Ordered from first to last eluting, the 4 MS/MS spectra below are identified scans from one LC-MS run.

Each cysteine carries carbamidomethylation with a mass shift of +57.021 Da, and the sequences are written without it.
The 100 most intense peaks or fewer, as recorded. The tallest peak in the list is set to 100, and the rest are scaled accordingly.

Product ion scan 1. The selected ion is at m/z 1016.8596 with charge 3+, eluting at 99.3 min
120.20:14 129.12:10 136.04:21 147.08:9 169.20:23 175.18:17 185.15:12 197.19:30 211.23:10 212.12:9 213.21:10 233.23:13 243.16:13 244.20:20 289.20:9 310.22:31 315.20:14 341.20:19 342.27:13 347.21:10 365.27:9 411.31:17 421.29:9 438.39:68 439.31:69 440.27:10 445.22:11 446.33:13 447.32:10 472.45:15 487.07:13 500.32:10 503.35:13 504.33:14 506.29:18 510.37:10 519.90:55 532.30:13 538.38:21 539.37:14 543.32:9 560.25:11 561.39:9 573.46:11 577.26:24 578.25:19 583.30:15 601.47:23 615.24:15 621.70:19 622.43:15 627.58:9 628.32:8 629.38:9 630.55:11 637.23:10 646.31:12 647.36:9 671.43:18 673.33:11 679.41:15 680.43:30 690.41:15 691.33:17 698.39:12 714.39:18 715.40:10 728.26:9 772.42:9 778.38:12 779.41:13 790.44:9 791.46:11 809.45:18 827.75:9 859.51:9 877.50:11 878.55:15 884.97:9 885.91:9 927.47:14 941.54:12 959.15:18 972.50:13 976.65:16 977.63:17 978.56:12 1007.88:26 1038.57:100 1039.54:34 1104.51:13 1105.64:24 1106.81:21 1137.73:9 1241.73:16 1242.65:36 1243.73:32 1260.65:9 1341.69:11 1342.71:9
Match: LSVM[Oxidation]AQYYCQVIPVLEVPPSAFTPPPK with an M+1 precursor, 99%
PTMs: oxidation on M4 | Calculated monoisotopic mass: 3046.5548 Da | Bonds covered: 13 of 26
Peak assignments:
mz,ion
120.20,imm F
129.12,y_1-H2O
136.04,imm Y
147.08,y_1
244.20,y_2
341.20,y_3
421.29,y_4-NH3
438.39,y_4
500.32,b_5-H2O
519.90,y_10++
539.37,y_5
628.32,b_6-H2O
646.31,b_6
690.41,y_13++
809.45,b_7
941.54,y_9
972.50,b_8
1038.57,y_10
1039.54,y_10 M+1
1104.51,a_9
1137.73,y_11
1242.65,b_10-H2O
1243.73,b_10-H2O M+1
1260.65,b_10

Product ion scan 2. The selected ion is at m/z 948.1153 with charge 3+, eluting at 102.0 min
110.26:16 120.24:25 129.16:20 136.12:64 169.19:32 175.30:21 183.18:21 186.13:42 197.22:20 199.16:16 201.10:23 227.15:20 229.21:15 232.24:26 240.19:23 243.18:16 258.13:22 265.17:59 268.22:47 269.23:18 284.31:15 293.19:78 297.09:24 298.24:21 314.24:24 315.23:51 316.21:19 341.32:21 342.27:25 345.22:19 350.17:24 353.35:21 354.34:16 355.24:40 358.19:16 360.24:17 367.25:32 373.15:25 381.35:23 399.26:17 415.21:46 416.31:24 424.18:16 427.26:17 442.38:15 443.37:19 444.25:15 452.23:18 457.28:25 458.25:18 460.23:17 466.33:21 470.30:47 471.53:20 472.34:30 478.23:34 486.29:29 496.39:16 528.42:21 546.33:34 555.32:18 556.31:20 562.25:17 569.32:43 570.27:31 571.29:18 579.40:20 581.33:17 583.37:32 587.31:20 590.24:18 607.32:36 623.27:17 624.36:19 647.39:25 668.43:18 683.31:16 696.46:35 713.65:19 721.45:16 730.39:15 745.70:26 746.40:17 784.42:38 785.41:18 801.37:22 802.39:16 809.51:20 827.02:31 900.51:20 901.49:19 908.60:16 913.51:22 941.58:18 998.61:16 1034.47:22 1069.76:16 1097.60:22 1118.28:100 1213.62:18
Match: YEGQEPAADDILIVDDALEHTWQGR with an M+1 precursor, 99%
PTMs: none | Calculated monoisotopic mass: 2840.3253 Da | Bonds covered: 16 of 24
Peak assignments:
mz,ion
110.26,imm H
136.12,imm Y
175.30,y_1
232.24,y_2
265.17,a_2
293.19,b_2
342.27,y_3-H2O
350.17,b_3
360.24,y_3
457.28,y_7++
460.23,b_4-H2O
478.23,b_4
546.33,y_4
590.24,b_5-NH3
607.32,b_5
647.39,y_5
784.42,y_6
785.41,y_6 M+1
827.02,y_14++
908.60,b_17++
913.51,y_7
998.61,y_17++
1069.76,y_19++
1097.60,y_9
1118.28,y_20++

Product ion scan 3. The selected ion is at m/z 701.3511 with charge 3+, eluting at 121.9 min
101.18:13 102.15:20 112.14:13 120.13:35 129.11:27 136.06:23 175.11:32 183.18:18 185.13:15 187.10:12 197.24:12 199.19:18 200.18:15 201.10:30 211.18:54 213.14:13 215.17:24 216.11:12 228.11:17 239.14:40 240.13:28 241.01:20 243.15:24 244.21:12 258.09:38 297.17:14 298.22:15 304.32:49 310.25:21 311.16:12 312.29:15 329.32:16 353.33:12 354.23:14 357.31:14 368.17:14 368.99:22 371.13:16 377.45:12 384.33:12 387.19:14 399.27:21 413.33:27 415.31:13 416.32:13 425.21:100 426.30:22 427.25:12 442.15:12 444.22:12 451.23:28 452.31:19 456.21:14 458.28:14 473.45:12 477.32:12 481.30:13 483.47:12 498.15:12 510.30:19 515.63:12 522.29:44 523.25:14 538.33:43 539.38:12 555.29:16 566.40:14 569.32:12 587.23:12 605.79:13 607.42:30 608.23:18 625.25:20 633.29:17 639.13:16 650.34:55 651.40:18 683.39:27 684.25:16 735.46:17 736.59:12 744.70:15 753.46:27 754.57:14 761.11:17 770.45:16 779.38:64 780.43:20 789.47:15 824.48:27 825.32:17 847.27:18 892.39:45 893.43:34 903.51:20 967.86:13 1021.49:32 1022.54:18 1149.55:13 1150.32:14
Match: [Delta:H(2)C(2)]-VLADLSQAEQELEQAFER, 90%
PTMs: an acetaldehyde adduct on the N-terminus | Calculated monoisotopic mass: 2101.0328 Da | Bonds covered: 15 of 17
Peak assignments:
mz,ion
120.13,imm F
175.11,y_1
211.18,a_2
239.14,b_2
304.32,y_2
310.25,b_3
425.21,b_4
426.30,b_4 M+1
451.23,y_3
477.32,b_9++
510.30,a_5
522.29,y_4
523.25,y_4 M+1
538.33,b_5
539.38,b_5 M+1
605.79,b_11++
607.42,b_6-H2O
633.29,y_5-NH3
650.34,y_5
651.40,y_5 M+1
753.46,b_7
754.57,b_7 M+1
779.38,y_6
780.43,y_6 M+1
824.48,b_8
825.32,b_8 M+1
892.39,y_7
1021.49,y_8
1022.54,y_8 M+1
1149.55,y_9

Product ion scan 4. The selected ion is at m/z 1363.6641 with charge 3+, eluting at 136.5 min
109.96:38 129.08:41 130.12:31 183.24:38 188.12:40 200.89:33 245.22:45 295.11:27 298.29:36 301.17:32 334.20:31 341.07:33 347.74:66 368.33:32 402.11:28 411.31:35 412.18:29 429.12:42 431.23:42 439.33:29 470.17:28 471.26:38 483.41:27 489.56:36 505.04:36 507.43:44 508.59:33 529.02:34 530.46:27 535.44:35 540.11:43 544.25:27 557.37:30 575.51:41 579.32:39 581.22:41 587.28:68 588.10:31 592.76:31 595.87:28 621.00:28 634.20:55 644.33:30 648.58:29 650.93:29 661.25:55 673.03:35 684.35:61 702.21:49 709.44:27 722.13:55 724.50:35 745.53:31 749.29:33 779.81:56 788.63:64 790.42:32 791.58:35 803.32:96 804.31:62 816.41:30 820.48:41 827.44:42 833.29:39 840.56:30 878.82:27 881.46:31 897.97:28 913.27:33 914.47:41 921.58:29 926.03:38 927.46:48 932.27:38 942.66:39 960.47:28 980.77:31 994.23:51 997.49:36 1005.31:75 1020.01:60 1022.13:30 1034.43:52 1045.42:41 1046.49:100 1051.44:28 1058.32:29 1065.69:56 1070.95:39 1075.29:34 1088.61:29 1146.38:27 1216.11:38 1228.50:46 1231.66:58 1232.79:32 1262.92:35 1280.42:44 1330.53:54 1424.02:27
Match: GFYAEHDGKPFFDGLVEFM[Oxidation]TSGPIVVSVLESENAVQR with an M+1 precursor, 90%
PTMs: oxidation on M19 | Calculated monoisotopic mass: 4086.9673 Da | Bonds covered: 7 of 36
Peak assignments:
mz,ion
109.96,imm H
402.11,y_3
439.33,b_8++ or b_4
587.28,y_5
588.10,y_5 M+1
803.32,y_7
804.31,y_7 M+1
932.27,y_8
1005.31,b_9
1045.42,y_9
1231.66,y_11
1232.79,y_11 M+1
1330.53,y_12 or b_24++

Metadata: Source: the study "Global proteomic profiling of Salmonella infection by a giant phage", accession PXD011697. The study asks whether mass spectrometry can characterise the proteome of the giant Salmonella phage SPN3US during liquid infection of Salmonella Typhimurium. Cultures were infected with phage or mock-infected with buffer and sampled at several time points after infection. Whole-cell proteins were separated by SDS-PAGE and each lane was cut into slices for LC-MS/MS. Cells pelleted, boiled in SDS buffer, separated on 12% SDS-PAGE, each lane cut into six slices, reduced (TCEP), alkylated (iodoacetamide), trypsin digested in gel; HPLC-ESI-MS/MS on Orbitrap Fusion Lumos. Sample conditions: organism: Salmonella enterica serovar Typhimurium; material: cells; medium: M9CA medium with glucose. Protein digestion was performed with trypsin. Instrument for these spectra: Orbitrap Fusion Lumos. Fragment m/z values are accurate only to about 0.5.